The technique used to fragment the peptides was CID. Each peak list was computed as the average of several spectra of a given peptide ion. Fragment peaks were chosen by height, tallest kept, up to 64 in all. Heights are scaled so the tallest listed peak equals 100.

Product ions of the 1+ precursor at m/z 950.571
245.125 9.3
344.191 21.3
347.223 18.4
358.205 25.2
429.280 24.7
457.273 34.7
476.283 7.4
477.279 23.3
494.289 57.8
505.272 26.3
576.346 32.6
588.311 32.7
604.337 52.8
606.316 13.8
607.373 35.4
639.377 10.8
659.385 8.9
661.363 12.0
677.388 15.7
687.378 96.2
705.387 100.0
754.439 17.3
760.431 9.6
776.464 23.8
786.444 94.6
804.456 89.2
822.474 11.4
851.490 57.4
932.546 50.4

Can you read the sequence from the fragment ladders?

The precursor's neutral mass is 949.564 Da, given m/z 950.571 and charge 1+.

y series (read from the C-terminus; start 19.018, water plus a proton):
y? 347.223: +328.205 = a gap (residues unknown)
y? 494.289: +147.066 = F
y? 607.373: +113.084 = L/I
y? 754.439: +147.066 = F
y? 851.490: +97.051 = P
From the last y ion to the intact peptide (MH+): 99.08 = V

b series, N-terminal end first, starting from the mass of a proton (1.007):
b? 344.191: +343.184 = a gap (residues unknown)
b? 457.273: +113.082 = L/I
b? 604.337: +147.064 = F
b? 705.387: +101.050 = T
b? 804.456: +99.069 = V
What remains between the final b ion and the whole peptide (MH+, less water)? 128.10 = K

Peptide match VPFLFTVK; calc. mass 949.564 Da. The mass differences alone cannot distinguish L from I.

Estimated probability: 99%
Explained peaks: 705.387 b6; 687.378 b6-18; 786.444 b7-18; 804.456 b7; 494.289 y4; 851.490 y7; 604.337 b5; 932.546 p-18; 607.373 y5; 457.273 b4; 576.346 a5; 505.272 int. PFLF; 358.205 int. PFL; 429.280 a4; 776.464 a7; 344.191 b3; 347.223 y3; 754.439 y6; 677.388 a6; 606.316 int. PFLFT; 245.125 int. PF; 476.283 y4-18